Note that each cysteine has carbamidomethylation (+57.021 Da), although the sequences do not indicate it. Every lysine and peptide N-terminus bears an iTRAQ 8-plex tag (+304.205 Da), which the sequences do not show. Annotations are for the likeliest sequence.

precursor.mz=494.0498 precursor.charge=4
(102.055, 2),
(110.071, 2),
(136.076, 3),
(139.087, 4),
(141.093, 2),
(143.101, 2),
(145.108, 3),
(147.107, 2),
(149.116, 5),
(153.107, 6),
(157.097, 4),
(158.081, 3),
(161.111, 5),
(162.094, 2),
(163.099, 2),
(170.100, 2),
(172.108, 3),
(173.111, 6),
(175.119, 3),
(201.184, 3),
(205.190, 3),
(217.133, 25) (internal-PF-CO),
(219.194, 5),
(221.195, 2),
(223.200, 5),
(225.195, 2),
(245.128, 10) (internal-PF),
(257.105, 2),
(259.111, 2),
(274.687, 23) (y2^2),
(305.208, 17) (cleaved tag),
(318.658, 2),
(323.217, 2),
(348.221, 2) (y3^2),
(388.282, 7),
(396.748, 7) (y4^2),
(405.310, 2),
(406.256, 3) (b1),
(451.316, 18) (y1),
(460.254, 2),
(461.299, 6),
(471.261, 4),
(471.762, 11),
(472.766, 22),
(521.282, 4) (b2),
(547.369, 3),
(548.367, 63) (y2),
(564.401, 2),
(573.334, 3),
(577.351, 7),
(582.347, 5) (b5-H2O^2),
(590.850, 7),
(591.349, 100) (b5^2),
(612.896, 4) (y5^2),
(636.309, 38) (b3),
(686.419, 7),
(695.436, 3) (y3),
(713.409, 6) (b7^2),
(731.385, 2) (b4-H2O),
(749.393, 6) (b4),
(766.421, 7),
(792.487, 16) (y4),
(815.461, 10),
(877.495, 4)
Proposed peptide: TN(deam)DIKPFPK, 99%
Modifications: deamidation on N2; Mass error: -3.1 ppm; Explained intensity: 65%; Bonds covered: 8 of 8; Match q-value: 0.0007; Measured neutral mass: 1972.170 Da; Order not fixed by the main ion series: none

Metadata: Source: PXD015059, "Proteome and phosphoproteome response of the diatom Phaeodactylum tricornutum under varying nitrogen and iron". Sample species: Phaeodactylum tricornutum. The sample: material: cells. Protein cleavage by trypsin. Spectrometer: LTQ Orbitrap Velos.